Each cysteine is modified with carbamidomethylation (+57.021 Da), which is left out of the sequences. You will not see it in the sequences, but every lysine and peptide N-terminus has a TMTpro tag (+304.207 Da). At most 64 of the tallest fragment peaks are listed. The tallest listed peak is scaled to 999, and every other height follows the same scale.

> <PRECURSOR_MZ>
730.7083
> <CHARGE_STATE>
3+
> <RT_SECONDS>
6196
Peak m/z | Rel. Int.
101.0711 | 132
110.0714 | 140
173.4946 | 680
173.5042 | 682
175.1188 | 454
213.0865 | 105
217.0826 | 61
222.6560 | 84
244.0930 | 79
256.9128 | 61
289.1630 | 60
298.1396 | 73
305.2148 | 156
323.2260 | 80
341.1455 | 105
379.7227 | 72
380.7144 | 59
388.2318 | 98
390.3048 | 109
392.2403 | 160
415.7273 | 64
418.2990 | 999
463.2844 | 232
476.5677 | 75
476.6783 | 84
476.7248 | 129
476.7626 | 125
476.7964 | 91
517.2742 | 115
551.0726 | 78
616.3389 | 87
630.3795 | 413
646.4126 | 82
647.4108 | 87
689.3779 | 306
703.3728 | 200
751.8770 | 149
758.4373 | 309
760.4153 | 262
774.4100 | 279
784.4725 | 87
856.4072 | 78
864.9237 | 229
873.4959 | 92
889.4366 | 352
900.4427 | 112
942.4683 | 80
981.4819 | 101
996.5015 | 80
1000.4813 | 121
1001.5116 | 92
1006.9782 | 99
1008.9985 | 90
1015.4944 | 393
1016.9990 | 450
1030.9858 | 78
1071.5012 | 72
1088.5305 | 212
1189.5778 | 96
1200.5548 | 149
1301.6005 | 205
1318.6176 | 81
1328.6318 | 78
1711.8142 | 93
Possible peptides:
1. LPDQQDTAQDASVEVNR (0.90)
Modifications: only the fixed ones
Chemical formula: C84[13C]7H149N25[15N]2O35
Calculated mass: 2189.0885 Da
Error: +6.6 ppm
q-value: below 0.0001
Protein: Golgin subfamily A member 3 (Golga3, P55937)
Position in protein: 37-53
Organism: Mus musculus
Order not fixed by the main ion series: P2-D3, Q5-D6, A8-Q9
Annotated peaks: 101.0711 immonium Q | 175.1188 y1 | 289.1630 y2 | 305.2148 whole tag | 341.1455 int PDQ | 388.2318 y3 | 390.3048 a1 | 418.2990 b1 | 517.2742 y4 | 616.3389 y5 | 630.3795 b3 | 703.3728 y6 | 758.4373 b4 | 774.4100 y7 | 889.4366 y8 | 1000.4813 y9-NH3 | 1001.5116 b6 | 1071.5012 y10-NH3 | 1088.5305 y10 | 1189.5778 y11

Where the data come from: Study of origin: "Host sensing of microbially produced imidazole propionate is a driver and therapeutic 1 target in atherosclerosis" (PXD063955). Organism of origin: Mus musculus. Protease used: trypsin. The instrument in this experiment was Orbitrap Fusion; ions were fragmented by HCD.